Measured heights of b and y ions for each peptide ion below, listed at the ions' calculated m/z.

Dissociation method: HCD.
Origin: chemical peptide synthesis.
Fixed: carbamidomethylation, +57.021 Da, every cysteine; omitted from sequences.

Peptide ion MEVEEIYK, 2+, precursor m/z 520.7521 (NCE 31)
147.113	180	y1
261.090	993	b2
310.176	550	y2
360.159	74	b3
390.711	24	y6++
423.260	186	y3
489.201	16	b4
552.303	208	y4
618.244	24	b5
681.345	372	y5
731.328	6	b6
780.414	999	y6
909.456	498	y7

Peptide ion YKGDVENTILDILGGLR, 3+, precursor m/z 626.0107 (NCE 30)
175.119	106	y1
402.246	821	y4
454.211	147	b8++
510.753	87	b9++
515.330	644	y5
624.809	192	b11++
628.414	177	y6
743.441	662	y7
856.525	999	y8
907.416	354	b8
1020.500	225	b9
1248.611	165	b11

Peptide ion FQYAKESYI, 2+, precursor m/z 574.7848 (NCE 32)
132.102	322	y1
276.134	999	b2
295.165	151	y2
382.197	9	y3
427.706	13	b7++
439.198	157	b3
510.235	58	b4
511.240	27	y4
638.330	23	b5
639.335	328	y5
710.372	258	y6
767.372	57	b6
854.404	152	b7
873.435	567	y7
1001.494	23	y8
1017.468	45	b8

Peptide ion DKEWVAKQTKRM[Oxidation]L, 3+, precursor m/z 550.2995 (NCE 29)
132.102	35	y1
244.129	217	b2
332.694	14	y5++
373.172	190	b3
396.723	59	y6++
435.238	24	y3
460.771	64	y7++
493.259	64	b8++
496.289	177	y8++
545.824	287	y9++
559.251	54	b4
563.333	35	y4
638.863	659	y10++
658.320	46	b5
664.381	77	y5
703.385	999	y11++
729.357	43	b6
792.440	68	y6
857.452	33	b7
920.535	15	y7
991.572	14	y8

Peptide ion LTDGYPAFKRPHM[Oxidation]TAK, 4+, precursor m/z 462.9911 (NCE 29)
147.113	67	y1
215.139	114	b2
433.905	204	y11+++
488.259	20	y12+++
492.774	22	y8++
507.266	47	y13+++
545.608	145	y14+++
550.251	10	b5
566.308	67	y9++
568.284	22	b15+++
579.291	115	y15+++
601.827	77	y10++
650.353	999	y11++
731.885	39	y12++
817.909	46	y14++

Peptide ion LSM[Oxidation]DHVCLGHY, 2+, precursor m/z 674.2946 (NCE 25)
201.123	65	b2
319.140	244	y2
376.162	203	y3
443.205	37	y7++
463.186	78	b4
489.246	110	y4
500.719	34	y8++
574.237	335	y9++
583.758	999	b10++
600.245	154	b5
617.753	591	y10++
649.276	368	y5
699.313	229	b6
748.345	169	y6
859.344	114	b7
885.404	175	y7
972.428	175	b8
1000.431	145	y8
1029.449	412	b9
1147.466	77	y9
1166.508	38	b10
1234.498	36	y10

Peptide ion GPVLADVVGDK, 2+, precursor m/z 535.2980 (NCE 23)
147.113	55	y1
155.081	535	b2
254.150	810	b3
262.140	26	y2
319.161	155	y3
367.234	385	b4
408.727	16	y8++
418.230	87	y4
438.271	193	b5
458.261	67	y9++
506.787	157	y10++
517.298	91	y5
553.298	38	b6
632.325	354	y6
652.366	51	b7
703.362	999	y7
751.435	39	b8
816.446	894	y8
915.515	267	y9
923.483	11	b10

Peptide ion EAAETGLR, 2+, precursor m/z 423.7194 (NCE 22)
175.119	202	y1
201.087	203	b2
345.224	511	y3
446.272	999	y4
575.315	398	y5
646.352	338	y6

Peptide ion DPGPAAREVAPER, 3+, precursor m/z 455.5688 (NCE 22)
175.119	17	y1
201.111	15	y3++
213.087	174	b2
236.629	9	y4++
270.108	120	b3
333.172	3	b7++
367.161	5	b4
397.693	8	b8++
401.214	53	y3
428.735	13	y7++
438.198	7	b5
447.227	25	b9++
464.254	45	y8++
472.251	34	y4
482.746	25	b10++
499.773	114	y9++
509.235	2	b6
531.272	2	b11++
548.299	654	y10++
571.320	7	y5
576.810	999	y11++
595.794	6	b12++
625.336	28	y12++
700.362	3	y6
794.379	2	b8
893.448	3	b9
964.485	2	b10

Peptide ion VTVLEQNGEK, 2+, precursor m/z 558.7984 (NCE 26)
147.113	35	y1
201.123	555	b2
276.155	11	y2
300.192	110	b3
333.177	34	y3
352.664	5	y6++
409.206	69	y7++
413.276	58	b4
447.220	62	y4
458.740	269	y8++
509.264	89	y9++
542.318	19	b5
575.278	184	y5
670.377	7	b6
704.321	676	y6
784.420	3	b7
817.405	999	y7
916.473	870	y8
970.484	6	b9
1017.521	209	y9

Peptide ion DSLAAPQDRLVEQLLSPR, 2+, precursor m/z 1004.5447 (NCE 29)
175.119	87	y1
272.172	72	y2
316.150	36	b3
359.204	46	y3
387.187	70	b4
458.225	47	b5
605.867	515	y10++
648.333	24	b12++
712.362	29	b13++
713.430	119	y6
775.936	48	y13++
811.455	61	y14++
846.973	36	y15++
947.031	999	y17++
1054.625	35	y9
1210.727	33	y10
1295.659	113	b12
1423.718	25	b13
1536.802	29	b14
1649.886	41	b15
1736.918	34	b16

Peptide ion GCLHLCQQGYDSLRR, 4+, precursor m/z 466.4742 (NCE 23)
175.119	23	y1
218.059	167	b2
266.172	77	y4++
291.147	10	b5++
323.685	16	y5++
332.174	10	y8+++
371.162	59	b6++
374.860	18	y9+++
405.217	61	y6++
428.203	35	y10+++
433.728	865	y7++
435.191	126	b7++
468.202	43	b4
497.757	390	y8++
499.221	75	b8++
511.584	195	y12+++
527.732	8	b9++
531.336	7	y4
549.279	999	y13+++
561.786	165	y9++
581.286	52	b5
602.623	51	y14+++
641.802	75	y10++
698.344	133	y11++
741.317	68	b6
766.873	12	y12++
869.376	48	b7

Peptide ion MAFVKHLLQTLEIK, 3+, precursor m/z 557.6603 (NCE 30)
147.113	237	y1
203.085	527	b2
260.197	473	y2
350.153	171	b3
357.691	14	b6++
366.219	12	y6++
389.239	86	y3
414.233	71	b7++
422.761	22	y7++
449.222	36	b4
470.775	53	b8++
479.303	20	y8++
502.324	67	y4
534.805	28	b9++
547.832	315	y9++
577.317	27	b5
585.329	88	b10++
603.371	270	y5
611.880	341	y10++
641.871	61	b11++
661.414	286	y11++
706.392	130	b12++
731.430	360	y6
734.948	999	y12++
762.934	12	b13++
770.466	866	y13++
827.460	90	b7
844.514	285	y7
940.544	40	b8
957.598	179	y8
1068.602	12	b9
1094.657	227	y9
1222.752	37	y10